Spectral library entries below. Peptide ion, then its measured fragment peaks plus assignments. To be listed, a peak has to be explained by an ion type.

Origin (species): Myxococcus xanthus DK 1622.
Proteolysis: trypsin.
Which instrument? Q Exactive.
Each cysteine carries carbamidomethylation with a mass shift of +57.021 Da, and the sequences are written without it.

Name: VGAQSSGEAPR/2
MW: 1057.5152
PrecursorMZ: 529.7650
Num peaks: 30
84.0451 14 imm(E-H2O)
101.0715 51 imm(Q)
102.0557 2 imm(E)
129.0662 19 int. GA
129.1026 19 a(2)
157.0974 68 b(2)
157.1098 3 y(1)-H2O
175.1190 12 y(1)
198.0873 3 int. QS-H2O
200.1027 22 int. AQ
216.0980 3 int. QS
228.1342 22 b(3)
255.1458 16 y(2)-NH3
257.1245 16 int. GAQ
272.1716 19 y(2)
326.1806 3 y(3)-NH3
328.1978 3 a(4)
343.2086 35 y(3)
356.1924 8 b(4)
407.1954 21 y(8)-H2O++
416.2013 3 y(8)++
472.2498 4 y(4)
616.3047 45 y(6)
685.3237 3 y(7)-H2O
703.3368 100 y(7)
814.3670 16 y(8)-NH3
831.3970 24 y(8)
902.4302 9 y(9)
942.4237 4 y(10)-NH3
959.4518 33 y(10)
Certainty: 99%

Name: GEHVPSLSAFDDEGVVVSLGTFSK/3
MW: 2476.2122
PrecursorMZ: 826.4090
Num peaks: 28
171.1493 12 int. VV-CO
199.1443 9 int. VV
201.1237 14 int. SL
231.0612 12 int. DD
234.1456 17 y(2)
245.0764 12 int. DE
263.1038 12 int. FD
286.1401 10 int. EGV
302.0992 13 int. DEG
324.1297 34 b(3)
378.1301 15 int. FDD
381.2121 19 y(3)
395.2007 10 b(8)-H2O++
423.1992 44 b(4)
482.2616 14 y(4)
539.2817 42 y(5)
652.3674 30 y(6)
720.3623 17 b(7)
739.3997 80 y(7)
838.4664 84 y(8)
860.4232 9 b(9)-H2O
878.4379 21 b(9)
937.5357 100 y(9)
1025.5060 10 b(10)
1036.6039 10 y(10)
1093.6277 27 y(11)
1255.5480 11 b(12)
1441.6262 23 b(14)
Certainty: 99%

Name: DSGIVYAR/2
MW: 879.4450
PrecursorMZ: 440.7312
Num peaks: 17
72.0816 36 imm(V)
86.0971 100 imm(L/I)
88.0399 12 a(1)
136.0759 11 imm(Y)
175.0715 35 a(2)
175.1192 27 y(1)
185.0558 21 b(2)-H2O
203.0662 11 b(2)
229.1302 10 y(2)-NH3
242.0769 37 b(3)-H2O
246.1566 8 y(2)
260.0879 18 b(3)
409.2196 33 y(3)
508.2879 78 y(4)
604.3403 7 y(5)-NH3
621.3732 9 y(5)
678.3933 35 y(6)
Certainty: 99%

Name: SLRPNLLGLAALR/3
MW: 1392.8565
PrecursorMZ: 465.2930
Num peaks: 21
143.1179 91 int. LG-CO
157.1337 10 int. LA-CO
171.1127 32 int. LG
173.1284 63 a(2)
175.1190 40 y(1)
185.1284 8 int. LA
200.1398 9 int. NL-CO
201.1235 15 b(2)
228.1335 9 int. NL
271.1762 9 y(2)-NH3
288.2025 11 y(2)
341.2095 8 b(6)++
359.2402 21 y(3)
430.2772 50 y(4)
543.3644 12 y(5)
568.3196 36 b(5)
600.3834 100 y(6)
653.4085 38 a(6)
681.4036 55 b(6)
713.4673 9 y(7)
851.5099 21 b(8)
Certainty: 99%